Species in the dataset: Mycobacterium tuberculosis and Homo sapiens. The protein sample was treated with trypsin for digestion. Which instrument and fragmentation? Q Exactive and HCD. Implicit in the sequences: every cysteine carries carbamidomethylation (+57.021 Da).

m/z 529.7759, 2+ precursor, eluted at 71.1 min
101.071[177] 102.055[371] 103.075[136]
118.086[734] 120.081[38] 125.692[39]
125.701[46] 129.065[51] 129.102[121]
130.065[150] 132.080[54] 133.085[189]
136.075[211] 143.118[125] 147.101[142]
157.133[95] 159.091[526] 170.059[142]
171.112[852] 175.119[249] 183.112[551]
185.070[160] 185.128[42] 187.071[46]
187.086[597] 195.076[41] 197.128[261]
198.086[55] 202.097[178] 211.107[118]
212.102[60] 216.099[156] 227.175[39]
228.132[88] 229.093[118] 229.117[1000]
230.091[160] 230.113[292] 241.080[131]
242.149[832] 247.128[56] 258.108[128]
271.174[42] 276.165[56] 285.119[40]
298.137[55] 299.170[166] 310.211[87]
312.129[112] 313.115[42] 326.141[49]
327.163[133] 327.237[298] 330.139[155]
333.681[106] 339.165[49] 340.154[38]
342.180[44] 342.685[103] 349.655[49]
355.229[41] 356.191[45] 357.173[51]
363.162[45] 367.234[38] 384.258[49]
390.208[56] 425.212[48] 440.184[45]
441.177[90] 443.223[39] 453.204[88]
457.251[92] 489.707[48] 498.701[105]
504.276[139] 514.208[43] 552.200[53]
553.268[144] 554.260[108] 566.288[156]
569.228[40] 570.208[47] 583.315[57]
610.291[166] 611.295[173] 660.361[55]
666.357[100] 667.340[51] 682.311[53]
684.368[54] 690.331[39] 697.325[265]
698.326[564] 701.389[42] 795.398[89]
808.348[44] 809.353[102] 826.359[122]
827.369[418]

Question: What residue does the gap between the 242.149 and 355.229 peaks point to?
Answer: Observed difference: 113.080. Matching residue: leucine or isoleucine (L/I). Residue mass: 113.084.

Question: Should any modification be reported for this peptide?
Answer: No modifications to list.

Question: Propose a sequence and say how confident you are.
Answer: LGALGGNTQEV
Match confidence: 0.99

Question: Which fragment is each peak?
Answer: 101.07 (immonium Q), 102.06 (immonium E), 118.09 (y1), 143.12 (a2), 171.11 (b2), 228.13 (internal LGG), 229.09 (internal GGN), 229.12 (y2-H2O), 242.15 (b3), 247.13 (y2), 299.17 (internal GALG), 327.24 (a4), 330.14 (internal GGNT), 355.23 (b4), 357.17 (y3-H2O), 566.29 (b7-NH3), 583.32 (b7), 666.36 (b8-H2O), 667.34 (b8-NH3), 684.37 (b8), 795.40 (b9-NH3)